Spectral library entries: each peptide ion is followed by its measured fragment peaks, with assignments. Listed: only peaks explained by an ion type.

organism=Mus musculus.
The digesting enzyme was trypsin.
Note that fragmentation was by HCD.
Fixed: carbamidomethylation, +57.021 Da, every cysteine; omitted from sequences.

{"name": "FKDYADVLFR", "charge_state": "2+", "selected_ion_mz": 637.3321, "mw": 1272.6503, "ions": [[120.081, 55, "imm. F"], [136.076, 29, "imm. Y"], [175.119, 30, "y1+"], [259.143, 7, "b2-NH3+"], [276.171, 26, "b2+"], [322.186, 5, "y2+"], [391.199, 20, "b3+"], [435.271, 6, "y3+"], [534.340, 34, "y4+"], [555.284, 6, "y9-NH3++"], [563.797, 20, "y9++"], [649.365, 17, "y5+"], [720.404, 30, "y6+"], [883.466, 43, "y7+"], [998.493, 100, "y8+"]]}
ID confidence: very strong, 99%